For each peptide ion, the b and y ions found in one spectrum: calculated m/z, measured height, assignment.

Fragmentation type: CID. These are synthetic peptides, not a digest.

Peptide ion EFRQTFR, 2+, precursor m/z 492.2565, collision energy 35
(175.119,5) "y1"
(276.150,1) "y4++"
(277.118,1) "b2"
(322.187,4) "y2"
(331.666,1) "b5++"
(354.201,2) "y5++"
(405.201,1) "b6++"
(423.235,5) "y3"
(427.735,100) "y6++"
(433.219,2) "b3"
(551.294,8) "y4"
(561.278,1) "b4"
(662.326,2) "b5"
(707.395,1) "y5"
(809.394,6) "b6"
(854.463,1) "y6"

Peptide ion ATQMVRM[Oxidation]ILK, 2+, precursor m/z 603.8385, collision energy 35
(173.092,1) "b2"
(260.197,39) "y2"
(301.151,11) "b3"
(344.184,26) "b6++"
(373.281,18) "y3"
(388.247,10) "y6++"
(417.702,22) "b7++"
(432.191,10) "b4"
(453.767,9) "y7++"
(474.244,31) "b8++"
(517.796,33) "y8++"
(520.316,26) "y4"
(530.786,20) "b9++"
(531.260,20) "b5"
(568.320,46) "y9++"
(676.417,36) "y5"
(687.361,23) "b6"
(775.486,26) "y6"
(834.396,24) "b7"
(906.526,17) "y7"
(947.480,68) "b8"
(1034.585,4) "y8"
(1060.564,100) "b9"

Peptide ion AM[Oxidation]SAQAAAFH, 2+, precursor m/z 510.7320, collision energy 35
(156.077,7) "y1"
(219.080,19) "b2"
(258.632,1) "y5++"
(303.145,10) "y2"
(306.112,7) "b3"
(322.661,1) "y6++"
(358.180,1) "y7++"
(374.182,24) "y3"
(377.149,10) "b4"
(401.696,1) "y8++"
(445.219,21) "y4"
(475.213,15) "y9++"
(505.208,2) "b5"
(516.257,7) "y5"
(576.245,8) "b6"
(644.315,33) "y6"
(647.282,16) "b7"
(715.352,17) "y7"
(718.319,5) "b8"
(802.384,100) "y8"
(865.387,5) "b9"
(949.420,1) "y9"

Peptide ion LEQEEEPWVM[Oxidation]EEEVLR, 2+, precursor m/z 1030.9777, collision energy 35
(288.203,1) "y2"
(371.193,3) "b3"
(387.271,5) "y3"
(500.235,5) "b4"
(516.314,8) "y4"
(603.795,1) "y9++"
(629.278,8) "b5"
(645.357,5) "y5"
(652.321,4) "y10++"
(716.842,1) "y11++"
(758.320,32) "b6"
(774.399,10) "y6"
(855.373,2) "b7"
(921.435,25) "y7"
(974.436,3) "y15++"
(1020.503,8) "y8"
(1041.452,2) "b8"
(1140.521,16) "b9"
(1206.582,3) "y9"
(1287.556,4) "b10"
(1303.635,100) "y10"
(1416.599,4) "b11"
(1432.678,20) "y11"
(1545.641,3) "b12"
(1561.720,5) "y12"
(1674.684,2) "b13"
(1690.763,2) "y13"
(1773.752,1) "b14"
(1818.821,1) "y14"
(1886.836,4) "b15"

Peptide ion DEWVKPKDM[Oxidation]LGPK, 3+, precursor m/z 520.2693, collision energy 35
(244.166,1) "y2"
(245.077,18) "b2"
(281.157,1) "y5++"
(301.187,1) "y3"
(329.663,1) "b5++"
(338.670,1) "y6++"
(378.190,1) "b6++"
(414.271,3) "y4"
(431.156,11) "b3"
(442.237,1) "b7++"
(451.244,19) "y8++"
(515.292,3) "y9++"
(530.225,2) "b4"
(561.307,4) "y5"
(564.826,55) "y10++"
(573.268,1) "b9++"
(629.810,1) "b10++"
(657.866,93) "y11++"
(658.320,100) "b5"
(658.321,100) "b11++"
(676.333,4) "y6"
(706.848,4) "b12++"
(722.387,2) "y12++"
(755.372,1) "b6"
(804.428,1) "y7"
(883.467,2) "b7"
(901.481,12) "y8"
(998.494,1) "b8"
(1029.576,1) "y9"
(1128.645,1) "y10"
(1145.530,1) "b9"

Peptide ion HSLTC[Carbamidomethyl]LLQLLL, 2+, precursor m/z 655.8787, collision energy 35
(225.098,1) "b2"
(245.186,2) "y2"
(300.134,1) "b5++"
(338.182,1) "b3"
(358.270,1) "y3"
(413.218,1) "b7++"
(439.230,1) "b4"
(477.247,2) "b8++"
(486.329,3) "y4"
(533.789,51) "b9++"
(590.331,100) "b10++"
(599.261,5) "b5"
(599.413,5) "y5"
(712.345,3) "b6"
(712.497,3) "y6"
(825.429,5) "b7"
(872.527,1) "y7"
(953.487,5) "b8"
(973.575,1) "y8"
(1066.571,12) "b9"
(1086.659,1) "y9"
(1179.655,1) "b10"

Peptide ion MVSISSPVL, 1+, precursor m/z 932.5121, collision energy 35
(318.148,5) "b3"
(328.223,60) "y3"
(415.255,51) "y4"
(431.232,6) "b4"
(502.287,49) "y5"
(518.264,12) "b5"
(605.296,98) "b6"
(615.371,24) "y6"
(702.349,85) "b7"
(702.403,85) "y7"
(801.417,100) "b8"
(801.472,100) "y8"

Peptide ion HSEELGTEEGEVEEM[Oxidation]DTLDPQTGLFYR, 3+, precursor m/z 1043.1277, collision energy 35
(327.148,2) "b6++"
(328.182,1) "y5++"
(338.182,9) "y2"
(354.141,3) "b3"
(377.672,1) "b7++"
(442.193,3) "b8++"
(442.735,3) "y7++"
(483.183,7) "b4"
(485.251,28) "y3"
(491.261,12) "y8++"
(506.715,4) "b9++"
(535.225,3) "b10++"
(548.775,2) "y9++"
(596.267,8) "b5"
(598.335,5) "y4"
(599.747,7) "b11++"
(605.317,5) "y10++"
(649.281,4) "b12++"
(653.289,4) "b6"
(655.356,16) "y5"
(713.354,7) "y12++"
(713.802,7) "b13++"
(754.337,9) "b7"
(756.404,21) "y6"
(778.323,7) "b14++"
(786.872,4) "y13++"
(851.393,10) "y14++"
(851.841,10) "b15++"
(883.379,13) "b8"
(884.462,12) "y7"
(915.914,13) "y15++"
(959.878,21) "b17++"
(965.449,18) "y16++"
(981.515,100) "y8"
(1012.422,42) "b9"
(1016.420,63) "b18++"
(1029.970,11) "y17++"
(1058.481,4) "y18++"
(1069.443,3) "b10"
(1073.934,19) "b19++"
(1096.542,82) "y9"
(1123.002,5) "y19++"
(1186.490,14) "b21++"
(1187.523,5) "y20++"
(1198.486,24) "b11"
(1209.626,14) "y10"
(1237.013,14) "b22++"
(1265.524,10) "b23++"
(1266.558,6) "y22++"
(1297.554,31) "b12"
(1310.674,4) "y11"
(1322.066,55) "b24++"
(1323.100,14) "y23++"
(1387.621,3) "y24++"
(1395.600,19) "b25++"
(1425.701,9) "y12"
(1426.597,19) "b13"
(1452.142,5) "y25++"
(1495.658,3) "y26++"
(1555.639,7) "b14"
(1572.736,2) "y13"
(1701.779,2) "y14"
(1702.675,2) "b15"
(1817.702,1) "b16"
(1830.821,4) "y15"
(1918.750,1) "b17"

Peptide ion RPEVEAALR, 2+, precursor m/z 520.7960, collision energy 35
(175.119,36) "y1"
(254.161,35) "b2"
(280.164,1) "y5++"
(288.203,4) "y2"
(306.161,2) "b5++"
(341.680,5) "b6++"
(359.240,4) "y3"
(377.198,7) "b7++"
(383.204,21) "b3"
(394.219,1) "y7++"
(430.277,60) "y4"
(433.740,5) "b8++"
(442.745,31) "y8++"
(482.272,18) "b4"
(559.320,11) "y5"
(611.315,49) "b5"
(658.388,56) "y6"
(682.352,20) "b6"
(753.389,63) "b7"
(787.431,43) "y7"
(866.473,76) "b8"
(884.484,100) "y8"

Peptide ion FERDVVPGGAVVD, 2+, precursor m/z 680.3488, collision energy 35
(233.113,2) "y2"
(277.118,1) "b2"
(332.182,1) "y3"
(403.219,1) "y4"
(422.222,1) "b7++"
(433.219,1) "b3"
(460.240,1) "y5"
(479.243,1) "b9++"
(514.762,10) "b10++"
(517.262,1) "y6"
(542.293,1) "y11++"
(548.246,1) "b4"
(564.296,29) "b11++"
(606.815,1) "y12++"
(614.314,100) "y7"
(647.315,3) "b5"
(713.383,3) "y8"
(746.383,57) "b6"
(812.451,1) "y9"
(843.436,1) "b7"
(900.457,1) "b8"
(927.478,1) "y10"
(957.479,1) "b9"
(1028.516,5) "b10"
(1083.579,1) "y11"
(1127.584,11) "b11"
(1226.653,1) "b12"

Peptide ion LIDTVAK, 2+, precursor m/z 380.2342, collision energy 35
(147.113,1) "y1"
(209.637,1) "y4++"
(218.150,1) "y2"
(227.175,25) "b2"
(317.218,1) "y3"
(323.692,1) "y6++"
(342.202,2) "b3"
(418.266,3) "y4"
(443.250,1) "b4"
(533.293,100) "y5"
(542.318,1) "b5"
(613.356,1) "b6"
(646.377,8) "y6"

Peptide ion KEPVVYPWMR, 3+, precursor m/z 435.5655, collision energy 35
(175.119,77) "y1"
(178.102,1) "b3++"
(258.145,3) "b2"
(277.171,6) "b5++"
(295.149,91) "y4++"
(306.159,12) "y2"
(355.198,9) "b3"
(358.703,47) "b6++"
(376.681,48) "y5++"
(407.229,36) "b7++"
(454.266,11) "b4"
(492.239,34) "y3"
(500.269,5) "b8++"
(524.276,10) "y8++"
(553.334,78) "b5"
(565.789,9) "b9++"
(589.292,100) "y4"
(716.398,40) "b6"
(752.355,7) "y5"
(813.451,1) "b7"
(851.423,1) "y6"
(999.530,1) "b8"

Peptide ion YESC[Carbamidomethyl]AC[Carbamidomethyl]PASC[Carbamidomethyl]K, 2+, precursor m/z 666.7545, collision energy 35
(293.113,27) "b2"
(307.143,7) "y2"
(380.145,8) "b3"
(394.175,16) "y3"
(397.170,2) "y7++"
(465.213,3) "y4"
(477.186,2) "y8++"
(520.702,42) "y9++"
(540.176,4) "b4"
(562.265,75) "y5"
(585.223,3) "y10++"
(611.213,10) "b5"
(722.296,47) "y6"
(771.244,19) "b6"
(793.333,34) "y7"
(868.296,1) "b7"
(939.333,12) "b8"
(953.364,21) "y8"
(1026.366,6) "b9"
(1040.396,100) "y9"
(1169.438,2) "y10"
(1186.396,4) "b10"